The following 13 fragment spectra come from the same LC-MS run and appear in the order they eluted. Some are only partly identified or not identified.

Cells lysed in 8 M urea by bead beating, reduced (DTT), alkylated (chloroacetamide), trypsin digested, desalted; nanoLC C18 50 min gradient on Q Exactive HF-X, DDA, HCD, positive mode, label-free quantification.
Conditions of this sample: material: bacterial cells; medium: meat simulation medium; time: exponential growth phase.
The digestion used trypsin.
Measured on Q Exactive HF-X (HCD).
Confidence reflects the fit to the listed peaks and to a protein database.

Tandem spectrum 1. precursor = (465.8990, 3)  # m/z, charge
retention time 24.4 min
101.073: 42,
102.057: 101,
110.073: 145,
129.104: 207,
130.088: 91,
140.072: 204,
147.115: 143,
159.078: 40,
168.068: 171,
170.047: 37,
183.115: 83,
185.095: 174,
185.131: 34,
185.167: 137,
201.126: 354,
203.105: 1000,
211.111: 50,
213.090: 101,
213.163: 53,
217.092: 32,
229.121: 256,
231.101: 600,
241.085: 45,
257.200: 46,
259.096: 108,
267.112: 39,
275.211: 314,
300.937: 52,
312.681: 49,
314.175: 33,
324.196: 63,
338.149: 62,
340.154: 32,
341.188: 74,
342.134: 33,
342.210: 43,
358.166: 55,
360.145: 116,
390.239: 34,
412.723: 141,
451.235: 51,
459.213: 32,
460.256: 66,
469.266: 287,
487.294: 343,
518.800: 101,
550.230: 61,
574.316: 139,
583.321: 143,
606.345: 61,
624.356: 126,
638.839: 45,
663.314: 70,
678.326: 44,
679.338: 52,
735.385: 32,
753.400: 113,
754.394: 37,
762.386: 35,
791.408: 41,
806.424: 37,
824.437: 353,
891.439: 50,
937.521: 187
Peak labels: -
Best hit: none found

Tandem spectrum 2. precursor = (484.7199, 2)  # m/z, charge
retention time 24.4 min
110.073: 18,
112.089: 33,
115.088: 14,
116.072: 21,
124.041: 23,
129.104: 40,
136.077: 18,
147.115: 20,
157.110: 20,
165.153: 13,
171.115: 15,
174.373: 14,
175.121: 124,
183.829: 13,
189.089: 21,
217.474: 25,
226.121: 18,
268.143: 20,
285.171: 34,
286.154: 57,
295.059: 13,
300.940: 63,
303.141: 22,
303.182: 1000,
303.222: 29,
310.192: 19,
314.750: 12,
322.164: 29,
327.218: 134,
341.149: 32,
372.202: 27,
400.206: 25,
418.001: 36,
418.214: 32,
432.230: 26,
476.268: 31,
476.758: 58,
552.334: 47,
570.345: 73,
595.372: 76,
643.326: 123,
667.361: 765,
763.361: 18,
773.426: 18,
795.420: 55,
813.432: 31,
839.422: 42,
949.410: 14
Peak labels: -
Best hit: no peptide assigned

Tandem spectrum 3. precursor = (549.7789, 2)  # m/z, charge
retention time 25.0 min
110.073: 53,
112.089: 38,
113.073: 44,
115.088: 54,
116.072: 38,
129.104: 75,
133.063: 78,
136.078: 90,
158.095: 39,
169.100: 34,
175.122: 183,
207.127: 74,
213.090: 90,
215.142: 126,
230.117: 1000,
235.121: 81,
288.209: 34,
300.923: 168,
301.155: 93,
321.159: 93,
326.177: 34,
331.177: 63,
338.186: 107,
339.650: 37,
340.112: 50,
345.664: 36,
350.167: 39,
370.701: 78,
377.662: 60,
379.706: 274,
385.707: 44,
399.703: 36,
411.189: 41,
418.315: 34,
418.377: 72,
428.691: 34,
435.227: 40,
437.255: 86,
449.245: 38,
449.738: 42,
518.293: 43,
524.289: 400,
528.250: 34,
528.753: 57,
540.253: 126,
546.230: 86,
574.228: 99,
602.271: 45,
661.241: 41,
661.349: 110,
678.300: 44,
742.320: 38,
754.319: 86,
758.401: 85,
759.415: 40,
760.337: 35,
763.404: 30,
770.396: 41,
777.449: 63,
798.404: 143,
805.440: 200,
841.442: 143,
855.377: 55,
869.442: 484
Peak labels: -
Best hit: unknown

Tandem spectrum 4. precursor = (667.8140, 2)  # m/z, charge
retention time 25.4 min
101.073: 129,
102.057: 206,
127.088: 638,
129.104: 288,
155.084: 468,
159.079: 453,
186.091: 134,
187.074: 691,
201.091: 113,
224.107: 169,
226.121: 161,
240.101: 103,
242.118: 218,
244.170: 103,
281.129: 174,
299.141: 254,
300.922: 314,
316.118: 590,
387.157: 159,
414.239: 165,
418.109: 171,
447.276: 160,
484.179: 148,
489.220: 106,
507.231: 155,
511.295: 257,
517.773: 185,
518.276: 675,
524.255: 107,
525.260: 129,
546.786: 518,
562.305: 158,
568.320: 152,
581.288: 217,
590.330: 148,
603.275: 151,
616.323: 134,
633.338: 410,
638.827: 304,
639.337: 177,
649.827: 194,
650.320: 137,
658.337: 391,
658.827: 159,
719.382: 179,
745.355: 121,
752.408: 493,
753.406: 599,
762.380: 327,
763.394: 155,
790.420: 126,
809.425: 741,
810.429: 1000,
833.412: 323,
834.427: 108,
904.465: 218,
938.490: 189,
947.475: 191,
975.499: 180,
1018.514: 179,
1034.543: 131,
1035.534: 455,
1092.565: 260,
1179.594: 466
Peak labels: -
Best hit: no confident match

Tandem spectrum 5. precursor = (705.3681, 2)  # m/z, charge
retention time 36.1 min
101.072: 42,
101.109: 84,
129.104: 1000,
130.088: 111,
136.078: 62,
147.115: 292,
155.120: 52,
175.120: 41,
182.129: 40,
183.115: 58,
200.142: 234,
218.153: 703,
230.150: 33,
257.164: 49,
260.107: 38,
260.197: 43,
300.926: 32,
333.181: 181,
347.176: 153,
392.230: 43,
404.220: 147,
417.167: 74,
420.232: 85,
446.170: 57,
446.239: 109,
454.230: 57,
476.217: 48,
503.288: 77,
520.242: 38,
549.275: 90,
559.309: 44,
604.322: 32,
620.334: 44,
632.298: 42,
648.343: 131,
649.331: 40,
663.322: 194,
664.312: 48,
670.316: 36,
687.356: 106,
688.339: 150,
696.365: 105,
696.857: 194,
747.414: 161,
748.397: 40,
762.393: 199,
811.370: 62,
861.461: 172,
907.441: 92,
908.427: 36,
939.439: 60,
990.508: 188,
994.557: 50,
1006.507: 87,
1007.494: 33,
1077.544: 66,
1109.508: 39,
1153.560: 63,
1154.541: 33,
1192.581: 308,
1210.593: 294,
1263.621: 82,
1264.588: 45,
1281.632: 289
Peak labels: 147.115: y1 | 260.197: y2 | 620.334: y5 | 347.176: b3 | 476.217: b4 | 604.322: b5 | 1263.621: b11 | 632.298: b11²⁺ | 129.104: y1-H2O | 130.088: y1-NH3 | 696.365: precursor-H2O²⁺ | 696.857: precursor-NH3²⁺ | 101.109: imm K
Best hit: MKSEKGESWSLK - long shot

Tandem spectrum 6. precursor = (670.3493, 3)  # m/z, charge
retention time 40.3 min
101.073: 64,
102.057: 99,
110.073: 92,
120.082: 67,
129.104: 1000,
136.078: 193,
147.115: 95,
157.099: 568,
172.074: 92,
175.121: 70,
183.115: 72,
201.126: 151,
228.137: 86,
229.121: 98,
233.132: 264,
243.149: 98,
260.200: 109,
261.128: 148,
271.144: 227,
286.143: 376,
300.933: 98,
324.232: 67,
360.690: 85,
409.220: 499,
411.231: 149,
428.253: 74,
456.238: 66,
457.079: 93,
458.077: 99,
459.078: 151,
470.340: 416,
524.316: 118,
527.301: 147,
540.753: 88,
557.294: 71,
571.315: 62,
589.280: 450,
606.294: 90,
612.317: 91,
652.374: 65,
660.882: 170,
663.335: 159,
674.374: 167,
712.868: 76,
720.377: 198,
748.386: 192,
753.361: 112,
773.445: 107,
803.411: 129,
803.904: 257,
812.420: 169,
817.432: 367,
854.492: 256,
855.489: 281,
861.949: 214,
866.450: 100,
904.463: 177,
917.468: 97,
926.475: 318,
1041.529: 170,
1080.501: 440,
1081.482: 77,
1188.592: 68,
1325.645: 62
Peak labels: -
Best hit: unassigned

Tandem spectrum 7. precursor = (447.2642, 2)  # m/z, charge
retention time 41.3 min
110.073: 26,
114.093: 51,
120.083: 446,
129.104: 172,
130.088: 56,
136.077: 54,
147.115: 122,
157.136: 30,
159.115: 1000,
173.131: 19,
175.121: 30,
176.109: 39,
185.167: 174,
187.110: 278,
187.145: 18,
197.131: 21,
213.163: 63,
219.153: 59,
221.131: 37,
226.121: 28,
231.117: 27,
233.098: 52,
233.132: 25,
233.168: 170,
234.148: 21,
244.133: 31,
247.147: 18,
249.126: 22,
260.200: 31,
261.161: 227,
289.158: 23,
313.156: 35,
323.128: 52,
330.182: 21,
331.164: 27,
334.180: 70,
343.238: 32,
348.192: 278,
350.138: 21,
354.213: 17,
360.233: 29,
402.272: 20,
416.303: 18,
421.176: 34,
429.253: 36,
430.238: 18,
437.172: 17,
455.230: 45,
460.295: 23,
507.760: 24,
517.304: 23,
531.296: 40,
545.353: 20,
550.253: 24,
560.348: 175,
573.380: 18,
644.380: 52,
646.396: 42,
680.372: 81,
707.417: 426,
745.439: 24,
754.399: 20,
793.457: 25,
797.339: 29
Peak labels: 147.115: y1 | 261.161: y2 | 348.192: y3 | 560.348: y5 | 707.417: y6 | 354.213: y6²⁺ | 187.110: b2 | 334.180: b3 | 129.104: y1-H2O | 130.088: y1-NH3 | 244.133: y2-NH3 | 330.182: y3-H2O | 331.164: y3-NH3 | 430.238: y4-NH3 | 429.253: b4-H2O | 159.115: a2 | 185.167: int(LV-CO) | 213.163: int(LV) | 219.153: int(VF-CO) | 247.147: int(VF) | 360.233: int(VFL) | 120.083: imm F
Best hit: SVFLVSNK - toss-up

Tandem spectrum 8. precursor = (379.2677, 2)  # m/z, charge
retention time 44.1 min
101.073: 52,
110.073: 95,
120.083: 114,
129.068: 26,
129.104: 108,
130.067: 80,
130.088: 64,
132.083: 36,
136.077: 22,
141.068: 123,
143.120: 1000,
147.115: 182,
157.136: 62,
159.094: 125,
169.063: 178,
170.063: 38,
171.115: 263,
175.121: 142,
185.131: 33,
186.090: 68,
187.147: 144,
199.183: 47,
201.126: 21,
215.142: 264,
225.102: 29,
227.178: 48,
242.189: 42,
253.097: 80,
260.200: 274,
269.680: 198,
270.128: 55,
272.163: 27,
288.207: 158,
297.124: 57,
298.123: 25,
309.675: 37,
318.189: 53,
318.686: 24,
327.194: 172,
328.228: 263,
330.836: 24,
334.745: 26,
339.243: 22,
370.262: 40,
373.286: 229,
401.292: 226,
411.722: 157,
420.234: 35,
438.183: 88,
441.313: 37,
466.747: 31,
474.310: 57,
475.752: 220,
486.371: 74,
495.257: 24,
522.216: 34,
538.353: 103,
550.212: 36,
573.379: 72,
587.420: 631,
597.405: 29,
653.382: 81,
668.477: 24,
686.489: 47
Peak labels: 147.115: y1 | 260.200: y2 | 373.286: y3 | 486.371: y4 | 587.420: y5 | 686.489: y6 | 171.115: b2 | 272.163: b3 | 129.104: y1-H2O | 130.088: y1-NH3 | 242.189: y2-H2O | 668.477: y6-H2O | 334.745: y6-H2O²⁺ | 143.120: a2 | 370.262: precursor-H2O²⁺ | 187.147: int(TI-CO) | 199.183: int(II-CO) | 201.126: int(VT) | 215.142: int(TI) | 227.178: int(II) | 328.228: int(TII) | 441.313: int(TIIL)
Best hit: AVTIILK - very likely
Theoretical neutral mass: 756.5109 Da
Explained intensity: 54%
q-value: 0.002

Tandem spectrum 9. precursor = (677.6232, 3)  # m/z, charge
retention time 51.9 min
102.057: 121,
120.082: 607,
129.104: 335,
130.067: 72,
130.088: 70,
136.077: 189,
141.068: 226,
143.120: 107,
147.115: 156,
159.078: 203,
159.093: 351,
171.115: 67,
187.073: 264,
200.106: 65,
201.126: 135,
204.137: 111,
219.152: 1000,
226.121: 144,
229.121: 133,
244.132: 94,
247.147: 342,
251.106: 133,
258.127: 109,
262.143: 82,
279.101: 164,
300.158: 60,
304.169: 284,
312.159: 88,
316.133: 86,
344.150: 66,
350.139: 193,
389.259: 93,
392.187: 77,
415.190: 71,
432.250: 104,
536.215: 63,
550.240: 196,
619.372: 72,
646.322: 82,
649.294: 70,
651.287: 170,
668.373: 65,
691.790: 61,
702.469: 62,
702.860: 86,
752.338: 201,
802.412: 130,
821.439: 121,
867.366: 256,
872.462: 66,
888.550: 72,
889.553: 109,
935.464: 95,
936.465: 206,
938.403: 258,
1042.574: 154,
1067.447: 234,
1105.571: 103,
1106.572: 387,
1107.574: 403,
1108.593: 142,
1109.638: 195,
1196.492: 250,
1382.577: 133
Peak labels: -
Best hit: unassigned

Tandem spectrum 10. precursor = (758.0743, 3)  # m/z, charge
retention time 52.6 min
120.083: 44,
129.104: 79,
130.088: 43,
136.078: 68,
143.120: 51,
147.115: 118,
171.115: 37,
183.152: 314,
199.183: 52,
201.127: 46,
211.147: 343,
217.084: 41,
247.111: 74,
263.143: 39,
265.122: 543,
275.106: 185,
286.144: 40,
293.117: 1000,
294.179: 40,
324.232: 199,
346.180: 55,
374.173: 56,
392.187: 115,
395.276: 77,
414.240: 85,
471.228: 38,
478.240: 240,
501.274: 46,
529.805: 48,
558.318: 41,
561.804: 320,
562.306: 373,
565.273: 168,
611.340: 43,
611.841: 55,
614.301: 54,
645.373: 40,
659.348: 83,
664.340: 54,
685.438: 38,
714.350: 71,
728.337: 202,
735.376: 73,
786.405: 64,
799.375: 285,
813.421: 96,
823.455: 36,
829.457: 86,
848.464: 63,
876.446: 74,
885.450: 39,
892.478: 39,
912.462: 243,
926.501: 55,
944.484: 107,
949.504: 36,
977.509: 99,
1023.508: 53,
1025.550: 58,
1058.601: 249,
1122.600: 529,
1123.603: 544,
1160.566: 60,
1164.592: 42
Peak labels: -
Best hit: no peptide assigned

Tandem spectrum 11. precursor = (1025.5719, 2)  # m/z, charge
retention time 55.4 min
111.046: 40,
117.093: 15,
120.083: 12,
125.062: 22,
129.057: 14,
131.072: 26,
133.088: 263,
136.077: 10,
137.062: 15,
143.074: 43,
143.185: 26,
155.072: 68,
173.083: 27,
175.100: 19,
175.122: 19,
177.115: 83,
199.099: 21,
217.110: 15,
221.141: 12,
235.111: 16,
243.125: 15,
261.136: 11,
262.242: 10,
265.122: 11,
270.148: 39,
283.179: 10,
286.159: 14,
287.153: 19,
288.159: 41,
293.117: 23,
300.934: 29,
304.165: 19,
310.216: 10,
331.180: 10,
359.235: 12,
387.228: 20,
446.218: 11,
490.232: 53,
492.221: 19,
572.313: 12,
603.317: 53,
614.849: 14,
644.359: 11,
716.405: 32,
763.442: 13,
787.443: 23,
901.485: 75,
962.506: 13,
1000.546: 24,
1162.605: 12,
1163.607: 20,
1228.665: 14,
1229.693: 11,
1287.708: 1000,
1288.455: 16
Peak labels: -
Best hit: no confident match

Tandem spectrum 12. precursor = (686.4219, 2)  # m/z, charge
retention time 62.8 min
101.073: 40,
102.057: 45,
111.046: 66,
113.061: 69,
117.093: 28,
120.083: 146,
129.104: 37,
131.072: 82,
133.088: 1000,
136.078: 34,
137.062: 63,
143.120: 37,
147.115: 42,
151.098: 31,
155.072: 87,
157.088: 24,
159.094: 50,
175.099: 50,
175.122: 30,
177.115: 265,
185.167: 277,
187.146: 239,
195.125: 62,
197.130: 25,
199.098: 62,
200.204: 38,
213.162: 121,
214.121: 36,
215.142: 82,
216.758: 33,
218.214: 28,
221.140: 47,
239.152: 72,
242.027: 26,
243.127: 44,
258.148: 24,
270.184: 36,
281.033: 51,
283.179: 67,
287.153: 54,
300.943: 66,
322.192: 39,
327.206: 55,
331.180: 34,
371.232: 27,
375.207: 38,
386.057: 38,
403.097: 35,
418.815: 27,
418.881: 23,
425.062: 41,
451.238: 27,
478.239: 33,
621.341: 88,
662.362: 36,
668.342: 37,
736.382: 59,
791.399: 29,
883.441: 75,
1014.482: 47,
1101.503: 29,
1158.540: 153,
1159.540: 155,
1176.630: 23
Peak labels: -
Best hit: unidentified

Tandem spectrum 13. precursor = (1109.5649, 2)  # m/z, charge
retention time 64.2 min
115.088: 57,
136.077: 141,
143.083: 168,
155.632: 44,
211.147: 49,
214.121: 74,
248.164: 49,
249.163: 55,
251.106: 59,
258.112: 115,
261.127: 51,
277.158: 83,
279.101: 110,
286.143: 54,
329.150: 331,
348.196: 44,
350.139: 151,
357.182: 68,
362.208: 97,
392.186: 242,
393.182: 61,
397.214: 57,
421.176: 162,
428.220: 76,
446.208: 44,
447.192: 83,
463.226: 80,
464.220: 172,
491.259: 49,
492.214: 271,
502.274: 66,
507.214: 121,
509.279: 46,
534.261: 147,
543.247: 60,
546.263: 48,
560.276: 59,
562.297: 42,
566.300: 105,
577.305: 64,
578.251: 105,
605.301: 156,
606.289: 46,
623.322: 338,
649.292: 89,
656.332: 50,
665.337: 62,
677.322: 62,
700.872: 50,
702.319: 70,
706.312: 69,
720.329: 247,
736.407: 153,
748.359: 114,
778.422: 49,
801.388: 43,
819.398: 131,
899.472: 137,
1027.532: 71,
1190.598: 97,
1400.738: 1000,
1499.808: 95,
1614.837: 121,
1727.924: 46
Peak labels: -
Best hit: none found